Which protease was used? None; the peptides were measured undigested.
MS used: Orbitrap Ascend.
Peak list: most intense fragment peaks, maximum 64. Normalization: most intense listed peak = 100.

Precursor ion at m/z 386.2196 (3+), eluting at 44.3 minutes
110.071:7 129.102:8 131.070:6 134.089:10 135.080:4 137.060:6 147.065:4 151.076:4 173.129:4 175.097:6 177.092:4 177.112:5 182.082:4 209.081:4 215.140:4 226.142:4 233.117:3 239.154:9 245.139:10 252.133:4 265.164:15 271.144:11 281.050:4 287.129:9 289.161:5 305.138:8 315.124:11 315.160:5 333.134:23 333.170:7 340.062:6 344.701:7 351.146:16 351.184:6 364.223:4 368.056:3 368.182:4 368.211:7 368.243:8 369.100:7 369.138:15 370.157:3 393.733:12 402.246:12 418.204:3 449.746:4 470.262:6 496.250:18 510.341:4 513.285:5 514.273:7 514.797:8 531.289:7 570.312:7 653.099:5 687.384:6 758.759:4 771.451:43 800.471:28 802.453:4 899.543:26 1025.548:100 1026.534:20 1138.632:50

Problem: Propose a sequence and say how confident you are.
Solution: QEVRLENRI
Certainty: 0.99

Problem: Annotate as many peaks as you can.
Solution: 402.246: y(3); 531.289: y(4); 800.471: y(6); 899.543: y(7); 514.797: y(8)^2; 1025.548: b(8); 496.250: b(4)-17

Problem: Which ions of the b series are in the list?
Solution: b8.

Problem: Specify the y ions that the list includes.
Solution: y3, y4, y6, y7 and y8.